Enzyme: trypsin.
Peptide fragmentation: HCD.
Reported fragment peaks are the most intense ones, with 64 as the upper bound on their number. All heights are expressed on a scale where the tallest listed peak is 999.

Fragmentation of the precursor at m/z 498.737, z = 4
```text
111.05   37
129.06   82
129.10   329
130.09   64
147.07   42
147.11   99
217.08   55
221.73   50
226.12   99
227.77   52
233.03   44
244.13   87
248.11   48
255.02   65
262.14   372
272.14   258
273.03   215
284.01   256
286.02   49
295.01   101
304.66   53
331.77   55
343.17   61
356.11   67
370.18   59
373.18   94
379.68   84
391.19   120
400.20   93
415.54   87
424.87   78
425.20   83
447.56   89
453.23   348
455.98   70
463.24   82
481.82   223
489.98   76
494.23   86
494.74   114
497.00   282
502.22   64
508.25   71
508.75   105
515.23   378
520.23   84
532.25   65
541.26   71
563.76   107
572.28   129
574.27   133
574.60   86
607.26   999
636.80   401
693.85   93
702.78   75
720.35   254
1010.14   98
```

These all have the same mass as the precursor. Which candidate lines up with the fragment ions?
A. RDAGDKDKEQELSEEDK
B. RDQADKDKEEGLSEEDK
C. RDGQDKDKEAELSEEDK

A: RDAGDKDKEQELSEEDK. Looking at matched b and y ions, we get 17 for A, 11 for B and 12 for C.

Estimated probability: 99%
Assigned peaks:
129.10  y1-H2O
130.09  y1-NH3
147.11  y1
217.08  internal SE
244.13  y2-H2O
262.14  y2
272.14  b2
343.17  b3
373.18  y3-H2O
379.68  b7++
391.19  y3
400.20  b4
424.87  b11+++
425.20  y7++
494.23  p-H2O++++
502.22  y4-H2O
508.25  b9++
515.23  b5
520.23  y4
563.76  b10-NH3++
572.28  b10++
574.27  y15+++
607.26  y5
636.80  b11++
720.35  y6